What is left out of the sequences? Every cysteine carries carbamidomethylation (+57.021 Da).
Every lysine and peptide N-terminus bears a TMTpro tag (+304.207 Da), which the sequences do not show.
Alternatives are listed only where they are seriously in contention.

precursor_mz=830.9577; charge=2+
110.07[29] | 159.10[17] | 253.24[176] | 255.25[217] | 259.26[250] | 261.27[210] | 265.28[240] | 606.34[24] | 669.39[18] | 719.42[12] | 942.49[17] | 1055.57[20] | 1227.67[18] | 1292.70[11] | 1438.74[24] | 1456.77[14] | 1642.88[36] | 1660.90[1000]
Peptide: SVDLGSESMK [85%]
Chemical formula: C58[13C]14H123N13[15N]4O24S
Theoretical neutral mass: 1659.8999 Da
Precursor error: +0.6 ppm
Cleavages seen: 3 of 9
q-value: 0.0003
Precursor neutral mass: 1659.901 Da
Termini: one end was not made by the enzyme
Assigned peaks:
y3 669.39
y6 942.49
y7 1055.57
b3 606.34
b4 719.42
precursor 1660.90

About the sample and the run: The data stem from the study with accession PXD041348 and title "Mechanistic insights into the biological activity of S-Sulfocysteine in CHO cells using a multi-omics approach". Source species: Cricetulus griseus. Recorded for this sample: run type: fraction series; strain: CHO-K1 GS; material: cells; extract: tryptic peptides, high pH reversed-phase fraction; fraction: fraction 2. Proteins were digested with trypsin. The measurements were made on timsTOF Pro.